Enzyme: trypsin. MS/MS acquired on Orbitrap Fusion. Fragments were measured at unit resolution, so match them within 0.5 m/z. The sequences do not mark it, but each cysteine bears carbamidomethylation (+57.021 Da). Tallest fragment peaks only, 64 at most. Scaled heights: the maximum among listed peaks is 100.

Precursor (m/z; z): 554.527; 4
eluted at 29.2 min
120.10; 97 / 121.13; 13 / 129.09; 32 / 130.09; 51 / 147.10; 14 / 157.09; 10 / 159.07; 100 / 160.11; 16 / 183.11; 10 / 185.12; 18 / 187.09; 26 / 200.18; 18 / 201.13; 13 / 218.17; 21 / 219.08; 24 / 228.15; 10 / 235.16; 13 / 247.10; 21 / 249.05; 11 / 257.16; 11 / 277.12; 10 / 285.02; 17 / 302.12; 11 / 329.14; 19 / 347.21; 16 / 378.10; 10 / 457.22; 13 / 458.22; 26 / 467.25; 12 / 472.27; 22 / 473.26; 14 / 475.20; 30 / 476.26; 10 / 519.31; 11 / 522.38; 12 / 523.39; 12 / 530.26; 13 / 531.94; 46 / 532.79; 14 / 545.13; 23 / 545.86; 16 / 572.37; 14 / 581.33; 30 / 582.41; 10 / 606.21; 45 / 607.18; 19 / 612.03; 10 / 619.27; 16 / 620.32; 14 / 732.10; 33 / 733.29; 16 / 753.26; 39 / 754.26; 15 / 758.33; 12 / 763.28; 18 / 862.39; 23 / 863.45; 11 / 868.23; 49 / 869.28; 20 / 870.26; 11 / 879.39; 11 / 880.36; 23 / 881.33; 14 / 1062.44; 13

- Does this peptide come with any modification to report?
  Modifications to report: none.

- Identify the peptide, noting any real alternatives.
  KKPSPFTFEVWDFMQEAK 99%

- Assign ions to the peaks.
  120.10 is F immonium | 129.09 is b2(2+) or y1-H2O | 147.10 is y1 | 159.07 is W immonium | 218.17 is y2 | 257.16 is b2 | 329.14 is y3-H2O | 347.21 is y3 | 457.22 is y4-H2O | 467.25 is b8(2+) | 475.20 is y4 | 476.26 is y4 isotope | 531.94 is b9(2+) | 572.37 is b10-H2O(2+) | 581.33 is b10(2+) | 606.21 is y5 | 607.18 is y5 isotope | 732.10 is b12(2+) | 753.26 is y6 | 754.26 is y6 isotope | 868.23 is y7 | 869.28 is y7 isotope | 1062.44 is b9